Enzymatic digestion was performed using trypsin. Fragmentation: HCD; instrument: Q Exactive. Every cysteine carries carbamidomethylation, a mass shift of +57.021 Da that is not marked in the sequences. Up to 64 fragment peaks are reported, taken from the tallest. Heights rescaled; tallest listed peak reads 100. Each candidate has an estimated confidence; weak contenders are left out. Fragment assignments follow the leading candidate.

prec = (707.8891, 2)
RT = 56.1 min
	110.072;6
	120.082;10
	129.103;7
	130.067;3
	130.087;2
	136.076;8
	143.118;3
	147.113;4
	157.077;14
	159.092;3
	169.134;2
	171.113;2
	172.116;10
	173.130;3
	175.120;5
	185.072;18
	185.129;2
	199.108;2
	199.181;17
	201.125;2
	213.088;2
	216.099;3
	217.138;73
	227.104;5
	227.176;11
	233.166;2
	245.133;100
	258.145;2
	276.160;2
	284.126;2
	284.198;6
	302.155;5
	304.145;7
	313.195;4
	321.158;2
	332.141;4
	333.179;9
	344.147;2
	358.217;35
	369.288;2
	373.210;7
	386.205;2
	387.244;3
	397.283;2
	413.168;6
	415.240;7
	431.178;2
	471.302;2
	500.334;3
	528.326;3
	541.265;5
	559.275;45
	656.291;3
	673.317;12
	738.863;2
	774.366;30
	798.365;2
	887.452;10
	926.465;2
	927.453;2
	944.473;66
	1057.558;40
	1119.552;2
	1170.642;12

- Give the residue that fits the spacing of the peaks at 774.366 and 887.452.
  The gap amounts to 113.086; the matching residue is leucine or isoleucine (L/I) at residue mass 113.084.

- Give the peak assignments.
  245.13 → b2
217.14 → a2
944.47 → y9
559.28 → y5
1057.56 → y10
358.22 → b3
774.37 → y7
199.18 → internal LI-CO
673.32 → y6
1170.64 → y11
227.18 → internal LI
887.45 → y8
333.18 → y3
129.10 → y1-H2O
284.20 → internal ILG
413.17 → internal PEGE
227.10 → internal PE
541.27 → y5-H2O
147.11 → y1
528.33 → b5
216.10 → internal TN
143.12 → internal LG-CO
656.29 → y6-NH3
171.11 → internal LG
199.11 → internal PE-CO
926.47 → y9-H2O
397.28 → internal LILG
471.30 → b4
130.09 → y1-NH3
258.15 → y2-H2O
284.13 → internal PEG
927.45 → y9-NH3
276.16 → y2
386.21 → internal GITN

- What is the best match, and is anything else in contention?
  #1 MLILGITNPEGEK 0.99

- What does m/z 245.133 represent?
  At m/z 245.133 the ion is b2, which denotes the first 2 residues (ML), charge 1+.

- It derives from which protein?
  Phosphoenolpyruvate carboxykinase, cytosolic [GTP] (PCK1, P35558), residues 265 to 277.